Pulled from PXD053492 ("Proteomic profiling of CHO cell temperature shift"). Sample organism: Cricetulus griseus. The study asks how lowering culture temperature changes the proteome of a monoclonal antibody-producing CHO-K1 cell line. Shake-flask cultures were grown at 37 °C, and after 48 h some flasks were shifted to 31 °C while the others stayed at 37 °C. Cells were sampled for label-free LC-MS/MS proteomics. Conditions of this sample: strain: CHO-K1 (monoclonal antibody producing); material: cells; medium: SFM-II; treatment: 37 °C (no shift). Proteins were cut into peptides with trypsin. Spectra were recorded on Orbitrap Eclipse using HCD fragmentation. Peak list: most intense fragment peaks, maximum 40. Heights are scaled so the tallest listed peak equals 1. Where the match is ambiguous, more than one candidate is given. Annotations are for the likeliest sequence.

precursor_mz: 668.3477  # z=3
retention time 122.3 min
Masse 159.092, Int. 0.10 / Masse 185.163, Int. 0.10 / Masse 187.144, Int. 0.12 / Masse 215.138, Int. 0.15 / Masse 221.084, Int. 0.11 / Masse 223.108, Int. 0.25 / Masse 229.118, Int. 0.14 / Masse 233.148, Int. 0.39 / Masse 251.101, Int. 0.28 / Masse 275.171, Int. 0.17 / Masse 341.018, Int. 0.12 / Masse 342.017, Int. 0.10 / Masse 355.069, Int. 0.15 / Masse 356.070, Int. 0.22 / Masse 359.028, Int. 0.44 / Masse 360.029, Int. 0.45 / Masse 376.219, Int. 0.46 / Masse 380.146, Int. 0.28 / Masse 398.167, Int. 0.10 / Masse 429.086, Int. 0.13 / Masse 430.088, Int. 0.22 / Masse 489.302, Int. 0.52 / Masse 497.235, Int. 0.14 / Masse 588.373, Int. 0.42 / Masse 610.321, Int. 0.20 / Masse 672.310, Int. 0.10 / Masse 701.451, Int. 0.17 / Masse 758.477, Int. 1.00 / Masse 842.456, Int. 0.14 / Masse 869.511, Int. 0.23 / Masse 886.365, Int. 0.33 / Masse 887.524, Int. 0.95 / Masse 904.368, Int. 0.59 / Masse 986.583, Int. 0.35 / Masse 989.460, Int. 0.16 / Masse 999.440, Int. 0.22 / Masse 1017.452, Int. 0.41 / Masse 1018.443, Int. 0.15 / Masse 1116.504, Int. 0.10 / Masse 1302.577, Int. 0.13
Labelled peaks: internal-TI-CO (187.144), internal-TI (215.138), internal-ID (229.118), y2+ (275.171), y3+ (376.219), y4+ (489.302), y5+ (588.373), b7+ (672.310), y6+ (701.451), y7+ (758.477), y8-H2O+ (869.511), b9-H2O+ (886.365), y8+ (887.524), b9+ (904.368), y9+ (986.583), a10+ (989.460), b10-H2O+ (999.440), b10+ (1017.452), b11+ (1116.504), b13+ (1302.577)
Matches:
1. LGGTIDDCELVEGLVLTQK (99%)
Mods: none; Calculated monoisotopic mass: 2002.0293 Da; Precursor error: -4.0 ppm; Bonds covered: 10 of 18; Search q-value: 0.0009; Observed mass: 2002.021 Da